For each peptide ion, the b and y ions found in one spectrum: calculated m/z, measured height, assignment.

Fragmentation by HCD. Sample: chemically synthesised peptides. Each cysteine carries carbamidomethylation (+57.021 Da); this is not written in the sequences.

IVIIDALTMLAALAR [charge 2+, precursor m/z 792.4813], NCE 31
175.119=10 <y1>
213.160=100 <b2>
246.156=9 <y2>
326.244=60 <b3>
359.240=7 <y3>
430.277=16 <y4>
439.328=5 <b4>
501.314=24 <y5>
554.355=6 <b5>
614.398=24 <y6>
625.392=17 <b6>
738.476=3 <b7>
745.439=33 <y7>
846.487=75 <y8>
959.571=45 <y9>
1030.608=37 <y10>
1145.635=82 <y11>
1258.719=53 <y12>
1371.803=30 <y13>

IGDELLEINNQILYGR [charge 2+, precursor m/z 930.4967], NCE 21
175.119=9 <y1>
232.140=81 <y2>
286.140=8 <b3>
395.204=63 <y3>
415.182=37 <b4>
508.288=60 <y4>
528.266=50 <b5>
621.372=23 <y5>
641.350=43 <b6>
749.430=8 <y6>
770.393=56 <b7>
863.473=30 <y7>
883.477=41 <b8>
977.516=100 <y8>
997.520=8 <b9>
1090.600=75 <y9>
1219.643=93 <y10>
1239.622=7 <b11>
1332.727=55 <y11>
1352.706=18 <b12>
1445.811=9 <y12>
1465.790=15 <b13>
1628.853=14 <b14>

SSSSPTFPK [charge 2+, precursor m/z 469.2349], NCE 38
147.113=25 <y1>
175.071=30 <b2>
244.166=100 <y2>
295.171=17 <y5++>
391.234=26 <y3>
492.282=8 <y4>
589.334=36 <y5>
676.366=10 <y6>
763.398=11 <y7>
850.430=2 <y8>

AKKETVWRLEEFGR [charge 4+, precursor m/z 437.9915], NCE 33
175.119=18 <y1>
200.139=2 <b2>
232.140=13 <y2>
279.666=1 <b5++>
329.200=2 <b6++>
333.863=1 <b8+++>
379.209=18 <y3>
453.743=10 <y7++>
457.277=3 <b4>
500.290=2 <b8++>
508.251=8 <y4>
517.276=4 <y12+++>
546.783=100 <y8++>
558.325=5 <b5>
559.974=5 <y13+++>
596.317=18 <y9++>
621.354=3 <b10++>
637.294=3 <y5>
646.841=12 <y10++>
685.875=1 <b11++>
711.362=11 <y11++>
750.378=6 <y6>
775.410=8 <y12++>

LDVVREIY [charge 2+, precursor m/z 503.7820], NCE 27
182.081=50 <y1>
229.118=51 <b2>
295.165=4 <y2>
328.187=13 <b3>
356.703=11 <b6++>
389.727=6 <y6++>
413.245=2 <b7++>
580.309=27 <y4>
583.356=3 <b5>
679.377=60 <y5>
712.399=43 <b6>
778.446=100 <y6>
825.483=52 <b7>
893.473=72 <y7>

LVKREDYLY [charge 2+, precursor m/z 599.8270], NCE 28
182.081=44 <y1>
213.160=22 <b2>
295.165=22 <y2>
371.216=9 <b6++>
452.748=33 <b7++>
458.229=2 <y3>
493.751=14 <y7++>
497.356=3 <b4>
509.290=100 <b8++>
543.285=7 <y8++>
626.398=5 <b5>
741.425=32 <b6>
858.399=9 <y6>
904.489=78 <b7>
986.494=37 <y7>
1017.573=51 <b8>
1085.563=7 <y8>

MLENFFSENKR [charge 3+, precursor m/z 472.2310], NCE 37
175.119=32 <y1>
245.132=10 <b2>
303.214=7 <y2>
317.169=6 <y5++>
374.174=1 <b3>
390.704=9 <y6++>
417.257=22 <y3>
464.238=7 <y7++>
488.217=2 <b4>
521.259=5 <y8++>
546.299=18 <y4>
585.781=4 <y9++>
633.331=100 <y5>
642.323=1 <y10++>
780.400=76 <y6>
927.468=27 <y7>
1041.511=17 <y8>
1170.554=3 <y9>

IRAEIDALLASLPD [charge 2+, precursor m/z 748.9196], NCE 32
231.098=100 <y2>
344.182=4 <y3>
385.214=4 <b7++>
441.756=11 <b8++>
470.272=1 <b4>
498.298=9 <b9++>
533.816=2 <b10++>
577.332=1 <b11++>
583.356=1 <b5>
698.383=6 <b6>
769.420=12 <b7>
882.504=32 <b8>
995.588=6 <b9>
1066.625=4 <b10>
1153.658=12 <b11>
1266.742=21 <b12>

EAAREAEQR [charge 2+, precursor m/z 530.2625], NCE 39
175.119=100 <y1>
201.087=27 <b2>
272.124=33 <b3>
303.178=93 <y2>
428.225=13 <b4>
432.220=13 <y3>
465.741=40 <y8++>
503.257=40 <y4>
628.305=13 <b6>
632.300=33 <y5>
757.348=60 <b7>
788.401=33 <y6>
885.406=27 <b8>

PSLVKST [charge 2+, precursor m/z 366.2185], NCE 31
120.066=41 <y1>
185.092=59 <b2>
207.098=21 <y2>
298.176=56 <b3>
306.689=7 <b6++>
335.193=100 <y3>
397.245=18 <b4>
434.261=26 <y4>
547.345=9 <y5>
634.377=35 <y6>

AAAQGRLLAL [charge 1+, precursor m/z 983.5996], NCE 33
143.081=8 <b2>
203.139=5 <y2>
214.119=11 <b3>
342.177=22 <b4>
399.199=14 <b5>
555.300=100 <b6>
642.430=8 <y6>
668.384=27 <b7>
770.488=11 <y7>
781.468=27 <b8>
841.525=11 <y8>
852.505=49 <b9>

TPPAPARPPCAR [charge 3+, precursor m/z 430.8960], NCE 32
175.119=4 <y1>
199.108=5 <b2>
462.745=20 <y8++>
498.264=10 <y9++>
546.790=100 <y10++>
595.317=2 <y11++>
600.292=7 <y5>

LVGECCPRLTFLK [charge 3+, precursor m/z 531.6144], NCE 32
147.113=13 <y1>
213.160=10 <b2>
260.197=8 <y2>
407.265=3 <y3>
508.313=1 <y4>
517.794=1 <y8++>
597.810=12 <y9++>
662.331=4 <y10++>
690.842=100 <y11++>
740.376=20 <y12++>
874.551=6 <y7>
1034.582=3 <y8>
1194.612=2 <y9>
1333.639=1 <b11>

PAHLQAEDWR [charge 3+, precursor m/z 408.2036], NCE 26
153.582=1 <b3++>
175.119=8 <y1>
210.124=2 <b4++>
238.616=1 <y3++>
274.153=32 <b5++>
306.156=35 <b3>
309.672=7 <b6++>
338.656=1 <y5++>
361.198=100 <y2>
374.193=3 <b7++>
419.240=16 <b4>
431.706=4 <b8++>
476.225=27 <y3>
527.757=2 <y8++>
547.299=12 <b5>
563.275=7 <y9++>
605.268=23 <y4>
618.336=8 <b6>
676.305=44 <y5>
804.363=5 <y6>
917.448=4 <y7>